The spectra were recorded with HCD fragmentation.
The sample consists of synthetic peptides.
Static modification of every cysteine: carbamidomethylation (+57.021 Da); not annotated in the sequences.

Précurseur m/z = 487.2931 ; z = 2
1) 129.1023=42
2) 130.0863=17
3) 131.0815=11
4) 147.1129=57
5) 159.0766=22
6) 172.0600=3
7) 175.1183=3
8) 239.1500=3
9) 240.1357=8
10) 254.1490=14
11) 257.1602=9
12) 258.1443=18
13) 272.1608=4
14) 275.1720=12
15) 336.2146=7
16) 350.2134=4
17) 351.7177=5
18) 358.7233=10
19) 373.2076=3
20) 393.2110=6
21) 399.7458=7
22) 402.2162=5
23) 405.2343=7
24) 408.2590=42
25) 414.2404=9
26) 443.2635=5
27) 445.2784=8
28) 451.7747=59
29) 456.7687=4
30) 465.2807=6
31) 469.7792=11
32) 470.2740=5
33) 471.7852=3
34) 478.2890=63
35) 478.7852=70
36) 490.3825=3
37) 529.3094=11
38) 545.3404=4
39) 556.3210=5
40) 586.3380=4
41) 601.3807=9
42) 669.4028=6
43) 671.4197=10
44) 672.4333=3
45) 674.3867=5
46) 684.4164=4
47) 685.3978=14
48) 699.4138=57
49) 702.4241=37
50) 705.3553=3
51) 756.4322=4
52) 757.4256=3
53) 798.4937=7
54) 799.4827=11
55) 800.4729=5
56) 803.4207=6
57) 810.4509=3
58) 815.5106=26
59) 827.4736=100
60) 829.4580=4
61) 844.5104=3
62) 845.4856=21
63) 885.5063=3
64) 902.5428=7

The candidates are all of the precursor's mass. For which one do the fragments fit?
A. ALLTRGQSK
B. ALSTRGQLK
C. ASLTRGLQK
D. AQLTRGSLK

C; ASLTRGLQK.

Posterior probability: 99%
Identified fragments: b8 = 827.4736; precursor-NH3++ = 478.7852; precursor-H2O++ = 478.2890; y8++ = 451.7747; y1 = 147.1129; b7 = 699.4138; y7++ = 408.2590; y1-H2O = 129.1023; y6 = 702.4241; y7 = 815.5106; b2 = 159.0766; y2-NH3 = 258.1443; y1-NH3 = 130.0863; b3-H2O = 254.1490; y6-NH3 = 685.3978; y2 = 275.1720; a2 = 131.0815; a8 = 799.4827; b5 = 529.3094; a7 = 671.4197; y2-H2O = 257.1602; b8++ = 414.2404; y5 = 601.3807; y4 = 445.2784; y8 = 902.5428; b8-H2O++ = 405.2343; y7-NH3++ = 399.7458; y6++ = 351.7177; y8-NH3++ = 443.2635; b7++ = 350.2134; y6-H2O = 684.4164; b3 = 272.1608; b8-NH3 = 810.4509; b4 = 373.2076